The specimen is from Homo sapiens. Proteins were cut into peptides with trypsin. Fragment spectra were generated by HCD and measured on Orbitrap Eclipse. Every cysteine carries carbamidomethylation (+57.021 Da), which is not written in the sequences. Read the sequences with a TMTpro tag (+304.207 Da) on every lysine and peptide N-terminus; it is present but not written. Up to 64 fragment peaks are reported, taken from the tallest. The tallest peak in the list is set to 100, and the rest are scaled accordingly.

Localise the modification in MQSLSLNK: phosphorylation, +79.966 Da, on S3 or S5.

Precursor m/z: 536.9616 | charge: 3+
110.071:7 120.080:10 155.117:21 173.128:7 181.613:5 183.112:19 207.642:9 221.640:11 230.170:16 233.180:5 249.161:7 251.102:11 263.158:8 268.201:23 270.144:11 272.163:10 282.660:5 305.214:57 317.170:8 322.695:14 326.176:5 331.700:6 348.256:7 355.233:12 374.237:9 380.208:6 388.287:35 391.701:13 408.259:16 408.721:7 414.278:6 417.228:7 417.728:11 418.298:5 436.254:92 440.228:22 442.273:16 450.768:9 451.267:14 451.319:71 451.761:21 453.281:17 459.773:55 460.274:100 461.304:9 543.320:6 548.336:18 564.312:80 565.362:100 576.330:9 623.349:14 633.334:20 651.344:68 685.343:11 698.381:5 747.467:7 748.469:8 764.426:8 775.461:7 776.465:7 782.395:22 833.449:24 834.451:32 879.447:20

It sits on S5: MQSLS(+79.97)LNK. Putting the modification on S5 matches b3+ at 651.344 and b4+ at 764.426; putting it on S3 does not.

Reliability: 99%
Peak annotations: y1+ at 451.319, y2+ at 565.362, b1+ at 436.254, b2+ at 564.312, b3+ at 651.344, b4+ at 764.426, y2-NH3+ at 548.336, y4-H3PO4+ at 747.467, y4-H3PO4++ at 374.237, b3-H2O+ at 633.334, b5-H3PO4+ at 833.449, a1+ at 408.259, a3+ at 623.349, intact tag at 305.214